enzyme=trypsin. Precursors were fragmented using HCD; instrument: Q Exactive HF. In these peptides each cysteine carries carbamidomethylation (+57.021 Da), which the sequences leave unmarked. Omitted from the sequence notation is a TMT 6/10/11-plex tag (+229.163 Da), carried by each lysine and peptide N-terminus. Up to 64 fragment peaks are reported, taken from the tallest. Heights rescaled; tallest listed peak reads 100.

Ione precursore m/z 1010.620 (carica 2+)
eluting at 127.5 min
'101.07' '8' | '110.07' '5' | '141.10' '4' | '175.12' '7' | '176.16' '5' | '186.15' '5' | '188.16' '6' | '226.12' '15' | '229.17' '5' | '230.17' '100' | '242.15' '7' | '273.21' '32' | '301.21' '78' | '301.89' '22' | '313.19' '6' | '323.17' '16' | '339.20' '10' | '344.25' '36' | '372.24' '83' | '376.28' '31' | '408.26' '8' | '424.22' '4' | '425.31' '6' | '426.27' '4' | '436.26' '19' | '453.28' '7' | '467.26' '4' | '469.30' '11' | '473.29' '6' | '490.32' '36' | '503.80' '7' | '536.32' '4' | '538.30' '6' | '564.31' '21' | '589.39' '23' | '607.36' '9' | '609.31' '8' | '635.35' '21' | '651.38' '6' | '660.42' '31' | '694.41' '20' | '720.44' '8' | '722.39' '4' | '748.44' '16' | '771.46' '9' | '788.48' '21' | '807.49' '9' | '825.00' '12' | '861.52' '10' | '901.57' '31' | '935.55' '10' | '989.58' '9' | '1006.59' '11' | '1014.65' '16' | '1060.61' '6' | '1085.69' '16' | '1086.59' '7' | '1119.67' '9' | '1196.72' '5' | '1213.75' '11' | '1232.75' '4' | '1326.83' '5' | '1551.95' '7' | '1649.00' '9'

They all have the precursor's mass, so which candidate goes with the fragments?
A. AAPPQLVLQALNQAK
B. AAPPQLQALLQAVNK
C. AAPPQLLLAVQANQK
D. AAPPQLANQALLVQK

Choice B, AAPPQLQALLQAVNK. Number of matched b and y ions: 11 for A, 22 for B, 11 for C and 11 for D.

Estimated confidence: 99%
Fragment matches: Q immonium = 101.07, internal-PQ = 226.12, cleaved tag = 230.17, internal-QL = 242.15, a1 = 273.21, b1 = 301.21, internal-LQA = 313.19, internal-PPQ = 323.17, internal-PQL = 339.20, a2 = 344.25, b2 = 372.24, y1 = 376.28, internal-LQAL = 426.27, internal-PPQL = 436.26, internal-PQLQ = 467.26, b3 = 469.30, y2-NH3 = 473.29, y2 = 490.32, internal-PQLQA = 538.30, internal-PPQLQ = 564.31, y3 = 589.39, internal-PPQLQA = 635.35, internal-PQLQAL = 651.38, y4 = 660.42, b5 = 694.41, y5-NH3 = 771.46, y5 = 788.48, b6 = 807.49, y13^2+ = 825.00, y6 = 901.57, b7 = 935.55, b8 = 1006.59, y7 = 1014.65, y8 = 1085.69, b9 = 1119.67, y9-NH3 = 1196.72, y9 = 1213.75, b10 = 1232.75, y10 = 1326.83, y12 = 1551.95, y13 = 1649.00